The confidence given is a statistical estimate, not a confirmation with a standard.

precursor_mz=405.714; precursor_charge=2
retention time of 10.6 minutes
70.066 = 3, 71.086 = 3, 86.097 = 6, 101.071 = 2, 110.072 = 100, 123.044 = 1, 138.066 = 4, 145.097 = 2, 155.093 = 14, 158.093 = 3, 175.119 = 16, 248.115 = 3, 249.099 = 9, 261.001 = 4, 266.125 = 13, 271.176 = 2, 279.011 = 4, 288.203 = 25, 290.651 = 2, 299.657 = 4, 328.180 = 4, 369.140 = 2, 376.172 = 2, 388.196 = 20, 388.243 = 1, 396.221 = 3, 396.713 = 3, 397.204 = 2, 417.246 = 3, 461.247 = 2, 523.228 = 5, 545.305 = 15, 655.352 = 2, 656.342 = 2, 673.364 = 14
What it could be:
* HAANEIR: probable
Elemental formula: C33H55N13O11
Bond coverage: 4 of 6
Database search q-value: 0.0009
Stretches of unproven order: A2-N4
Fragment assignments: 110.072 -> imm H | 288.203 -> y2 | 175.119 -> y1 | 673.364 -> y6 | 86.097 -> imm L/I | 523.228 -> b5 | 328.180 -> y6-H2O++ | 396.713 -> parent-H2O++ | 158.093 -> y1-NH3 | 417.246 -> y3 | 655.352 -> y6-H2O | 376.172 -> b4-H2O | 656.342 -> y6-NH3 | 397.204 -> parent-NH3++ | 271.176 -> y2-NH3

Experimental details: In terms of species, the sample is from Pseudomonas aeruginosa PAO1. Conditions of this sample: strain: PAO1; material: cell lysate; medium: iron-starvation medium. Enzymatic digestion was performed using trypsin. Spectrometer: Q Exactive.